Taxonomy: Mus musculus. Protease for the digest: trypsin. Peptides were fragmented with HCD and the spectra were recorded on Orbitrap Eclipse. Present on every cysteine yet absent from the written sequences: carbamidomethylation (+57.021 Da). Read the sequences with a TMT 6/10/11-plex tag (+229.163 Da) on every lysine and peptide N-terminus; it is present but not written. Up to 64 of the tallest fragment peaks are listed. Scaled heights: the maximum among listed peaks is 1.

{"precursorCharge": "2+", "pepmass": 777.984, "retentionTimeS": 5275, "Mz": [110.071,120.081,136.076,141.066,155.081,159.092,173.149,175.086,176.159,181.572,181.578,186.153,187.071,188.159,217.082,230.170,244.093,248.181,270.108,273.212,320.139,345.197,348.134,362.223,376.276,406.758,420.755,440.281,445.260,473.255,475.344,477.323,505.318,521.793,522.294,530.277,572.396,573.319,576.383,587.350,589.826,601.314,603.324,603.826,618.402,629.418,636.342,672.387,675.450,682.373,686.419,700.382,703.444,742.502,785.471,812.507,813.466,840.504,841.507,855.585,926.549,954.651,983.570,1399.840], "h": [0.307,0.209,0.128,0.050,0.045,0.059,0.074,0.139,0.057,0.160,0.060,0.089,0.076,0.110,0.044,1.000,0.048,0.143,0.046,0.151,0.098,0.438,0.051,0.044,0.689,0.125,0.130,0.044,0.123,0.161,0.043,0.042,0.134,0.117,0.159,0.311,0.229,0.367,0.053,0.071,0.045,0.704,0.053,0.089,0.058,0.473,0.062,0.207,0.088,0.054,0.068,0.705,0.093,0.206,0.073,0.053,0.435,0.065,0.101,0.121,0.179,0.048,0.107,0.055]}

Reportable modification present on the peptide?
No.

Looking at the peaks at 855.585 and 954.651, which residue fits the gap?
The interval measures 99.066 and matches valine (V), residue mass 99.068.

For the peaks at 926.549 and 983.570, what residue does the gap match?
The difference is 57.021, which corresponds to glycine (G), residue mass 57.021.

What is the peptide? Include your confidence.
DQGAVLLGPVK, very high

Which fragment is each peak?
230.170 → whole tag
700.382 → b(5)
601.314 → b(4)
376.276 → y(1)
629.418 → y(4)
345.197 → b(1)
813.466 → b(6)
573.319 → a(4)
530.277 → b(3)
572.396 → y(3)
672.387 → a(5)
742.502 → y(5)
926.549 → b(7)
473.255 → b(2)
445.260 → a(2)
855.585 → y(6)
983.570 → b(8)
785.471 → a(6)
682.373 → b(5)-H2O
954.651 → y(7)
155.081 → int. GP
475.344 → y(2)

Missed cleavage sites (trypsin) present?
Count: 0.

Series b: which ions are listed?
b1, b2, b3, b4, b5, b6, b7 and b8.

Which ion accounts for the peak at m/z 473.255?
The annotation at m/z 473.255 is b(2), which stands for the first 2 residues (DQ), charge 1+.